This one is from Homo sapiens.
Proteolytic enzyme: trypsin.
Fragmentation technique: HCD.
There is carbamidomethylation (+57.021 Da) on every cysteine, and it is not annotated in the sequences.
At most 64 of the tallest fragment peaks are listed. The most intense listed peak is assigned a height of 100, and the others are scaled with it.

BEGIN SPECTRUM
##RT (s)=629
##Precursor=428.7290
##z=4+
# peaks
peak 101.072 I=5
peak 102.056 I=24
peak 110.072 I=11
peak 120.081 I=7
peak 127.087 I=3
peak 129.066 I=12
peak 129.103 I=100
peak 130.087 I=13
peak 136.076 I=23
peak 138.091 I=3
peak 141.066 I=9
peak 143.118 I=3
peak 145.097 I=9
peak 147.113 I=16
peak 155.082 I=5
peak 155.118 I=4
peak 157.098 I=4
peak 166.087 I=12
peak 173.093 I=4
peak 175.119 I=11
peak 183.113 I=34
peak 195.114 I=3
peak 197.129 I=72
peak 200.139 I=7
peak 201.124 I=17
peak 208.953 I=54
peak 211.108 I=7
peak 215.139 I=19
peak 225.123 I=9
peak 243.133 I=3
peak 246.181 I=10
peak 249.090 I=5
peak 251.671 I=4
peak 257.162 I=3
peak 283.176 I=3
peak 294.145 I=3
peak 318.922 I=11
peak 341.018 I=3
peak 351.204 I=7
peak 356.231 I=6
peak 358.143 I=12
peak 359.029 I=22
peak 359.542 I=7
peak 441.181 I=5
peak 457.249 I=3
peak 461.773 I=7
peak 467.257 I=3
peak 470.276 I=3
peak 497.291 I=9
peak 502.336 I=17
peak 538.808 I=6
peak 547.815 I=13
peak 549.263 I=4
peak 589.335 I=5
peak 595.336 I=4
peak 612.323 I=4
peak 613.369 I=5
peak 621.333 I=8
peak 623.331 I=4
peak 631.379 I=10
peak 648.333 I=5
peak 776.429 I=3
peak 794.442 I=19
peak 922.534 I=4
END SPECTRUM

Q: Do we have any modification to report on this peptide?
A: Yes, record oxidation on M5.

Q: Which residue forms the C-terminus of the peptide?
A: Lysine, written K.

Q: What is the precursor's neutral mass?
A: Mass (neutral) 1710.887 Da, computed as (m/z − 1.00728) × 4.

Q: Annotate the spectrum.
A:
102.056,a1
129.103,y1-H2O
130.087,y1-NH3
136.076,immonium Y
147.113,y1
215.139,a2
225.123,b2-H2O
243.133,b2
246.181,y2
251.671,y5^2+
257.162,internal-GAK
356.231,internal-GAKV
461.773,y8^2+
497.291,y9^2+
502.336,y5
538.808,y10-H2O^2+
547.815,y10^2+
589.335,y11-CH4SO^2+
612.323,y11-H2O^2+
613.369,y6-H2O
621.333,y11^2+
631.379,y6
776.429,y7-H2O
794.442,y7
922.534,y8

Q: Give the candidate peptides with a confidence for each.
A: {"ELEVM(+15.99)TAKYEGAKVK": "very strong"}

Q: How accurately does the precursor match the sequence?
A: Taking 428.7288 as the calculated m/z, the error equals +0.4 ppm.

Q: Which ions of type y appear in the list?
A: y1, y2, y5, y6, y7, y8, y9, y10 and y11.

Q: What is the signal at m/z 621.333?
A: It is y11^2+ at m/z 621.333: the last 11 residues (MTAKYEGAKVK), charge 2+.

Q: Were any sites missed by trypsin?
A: 2 in total, after K8 and K13.